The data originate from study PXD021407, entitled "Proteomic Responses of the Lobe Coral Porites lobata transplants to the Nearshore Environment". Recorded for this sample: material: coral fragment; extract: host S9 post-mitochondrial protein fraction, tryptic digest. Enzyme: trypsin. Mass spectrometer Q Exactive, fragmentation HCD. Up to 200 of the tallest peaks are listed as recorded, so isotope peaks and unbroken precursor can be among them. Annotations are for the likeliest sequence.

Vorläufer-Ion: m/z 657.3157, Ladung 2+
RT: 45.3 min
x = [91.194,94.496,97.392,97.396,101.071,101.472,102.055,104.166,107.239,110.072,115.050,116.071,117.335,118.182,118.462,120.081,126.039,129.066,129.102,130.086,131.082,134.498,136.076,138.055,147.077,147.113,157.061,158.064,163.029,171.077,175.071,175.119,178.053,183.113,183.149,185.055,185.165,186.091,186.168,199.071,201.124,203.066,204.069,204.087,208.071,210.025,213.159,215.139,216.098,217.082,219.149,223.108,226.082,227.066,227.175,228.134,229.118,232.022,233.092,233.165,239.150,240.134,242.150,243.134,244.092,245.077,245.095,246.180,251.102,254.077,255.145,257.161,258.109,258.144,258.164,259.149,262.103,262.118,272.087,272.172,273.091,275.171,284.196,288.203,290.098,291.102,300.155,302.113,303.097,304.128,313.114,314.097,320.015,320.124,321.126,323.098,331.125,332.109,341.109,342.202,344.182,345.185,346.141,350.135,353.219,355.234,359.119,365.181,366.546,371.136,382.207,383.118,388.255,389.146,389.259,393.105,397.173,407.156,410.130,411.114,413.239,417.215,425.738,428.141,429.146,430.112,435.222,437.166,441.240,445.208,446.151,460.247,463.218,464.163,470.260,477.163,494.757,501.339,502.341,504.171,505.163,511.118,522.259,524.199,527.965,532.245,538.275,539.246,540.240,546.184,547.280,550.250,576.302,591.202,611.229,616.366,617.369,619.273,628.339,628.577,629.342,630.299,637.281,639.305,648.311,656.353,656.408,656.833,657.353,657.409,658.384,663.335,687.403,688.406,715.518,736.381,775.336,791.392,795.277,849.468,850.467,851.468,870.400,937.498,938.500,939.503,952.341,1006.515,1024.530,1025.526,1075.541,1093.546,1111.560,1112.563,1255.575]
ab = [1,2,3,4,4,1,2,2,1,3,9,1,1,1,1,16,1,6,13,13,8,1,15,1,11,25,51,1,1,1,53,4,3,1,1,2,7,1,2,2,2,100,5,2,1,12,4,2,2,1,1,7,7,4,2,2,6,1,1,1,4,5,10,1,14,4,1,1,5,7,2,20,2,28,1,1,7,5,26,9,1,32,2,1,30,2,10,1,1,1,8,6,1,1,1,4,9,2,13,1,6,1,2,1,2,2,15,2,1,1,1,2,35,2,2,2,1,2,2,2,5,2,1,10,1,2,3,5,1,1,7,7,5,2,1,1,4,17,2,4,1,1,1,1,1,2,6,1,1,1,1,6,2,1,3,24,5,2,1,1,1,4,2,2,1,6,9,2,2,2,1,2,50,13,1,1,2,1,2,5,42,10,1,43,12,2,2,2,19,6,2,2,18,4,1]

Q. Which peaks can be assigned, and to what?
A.
immonium Q	101.071
y1-H2O	129.102
y1-NH3	130.086
immonium Y	136.076
y1	147.113
a2	175.071
b2-H2O	185.055
int(DI-CO)	201.124
b2	203.066
b2 13C	204.069
int(SY-CO)	223.108
int(II)	227.175
int(DI)	229.118
int(SY-H2O)	233.092
int(IQ)	242.150
int(SY)	251.102
y2-H2O	257.161
y2-NH3	258.144
y2-H2O 13C	258.164
y2-NH3 13C	259.149
a3	262.103
b3-H2O	272.087
b3-H2O 13C	273.091
y2	275.171
b3	290.098
b3 13C	291.102
int(ADI)	300.155
int(DII)	342.202
int(YAD)	350.135
int(IIQ)	355.234
b4-H2O	359.119
y3	388.255
y3 13C	389.259
int(ADII)	413.239
y7²⁺	425.738
int(SYAD)	437.166
b5-H2O	446.151
y8-H2O²⁺	460.247
int(YADI)	463.218
b5	464.163
int(DIIQ)	470.260
y4	501.339
y4 13C	502.341
y10-H2O²⁺	547.280
y5	616.366
y5 13C	617.369
p-H2O²⁺	648.311
y6	687.403
y6 13C	688.406
b8-H2O	795.277
y7	850.467
y7 13C	851.468
y8	937.498
y8 13C	938.500
y8 13C2	939.503
y9-H2O	1006.515
y9	1024.530
y9 13C	1025.526
y10-H2O	1093.546
y10	1111.560
y10 13C	1112.563

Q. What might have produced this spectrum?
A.
* SDSSSYADIIQK, 99%